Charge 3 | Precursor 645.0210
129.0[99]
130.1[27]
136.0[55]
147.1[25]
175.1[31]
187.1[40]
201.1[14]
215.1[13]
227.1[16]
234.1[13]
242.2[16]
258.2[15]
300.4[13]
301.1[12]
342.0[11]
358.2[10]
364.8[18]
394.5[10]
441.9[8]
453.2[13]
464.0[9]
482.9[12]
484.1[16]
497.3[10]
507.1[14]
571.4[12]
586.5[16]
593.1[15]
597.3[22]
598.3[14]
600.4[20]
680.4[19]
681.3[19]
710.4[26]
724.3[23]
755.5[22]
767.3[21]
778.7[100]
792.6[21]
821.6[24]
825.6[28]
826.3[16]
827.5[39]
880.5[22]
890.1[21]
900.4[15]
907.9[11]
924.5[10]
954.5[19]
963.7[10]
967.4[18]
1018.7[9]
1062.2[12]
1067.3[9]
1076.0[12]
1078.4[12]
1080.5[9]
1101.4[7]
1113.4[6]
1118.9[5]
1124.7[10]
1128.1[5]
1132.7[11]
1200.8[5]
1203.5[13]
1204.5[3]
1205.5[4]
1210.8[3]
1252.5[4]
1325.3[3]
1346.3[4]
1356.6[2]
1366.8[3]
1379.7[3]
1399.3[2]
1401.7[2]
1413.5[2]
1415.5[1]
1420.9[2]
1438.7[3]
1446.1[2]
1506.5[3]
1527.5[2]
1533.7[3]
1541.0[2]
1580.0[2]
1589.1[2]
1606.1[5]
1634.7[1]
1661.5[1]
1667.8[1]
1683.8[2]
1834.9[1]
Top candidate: KELLLIQQSLSSTEESK
Reliability: almost certain, 99%
Alternatives: -
PTMs: none
Mass error: -0.2 ppm
Explained intensity: 23%
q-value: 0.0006
Peak assignments: 147.1 y1+, 234.1 y2+, 767.3 y7+, 880.5 y8+, 967.4 y9+, 258.2 b2+, 597.3 b5+, 710.4 b6+, 129.0 y1-H2O+, 1078.4 y10-NH3+, 1205.5 y11-H2O+, 484.1 y9++ or b8++

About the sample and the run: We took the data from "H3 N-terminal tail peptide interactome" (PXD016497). Organism(s): Xenopus laevis. Experimental condition: material: egg extract; extract: biotinylated H3.3 N-terminal tail peptide pull-down, streptavidin beads. enzyme=trypsin. Spectra from Orbitrap Fusion, fragmentation method HCD. Expect fragment mass errors of up to 0.5 m/z.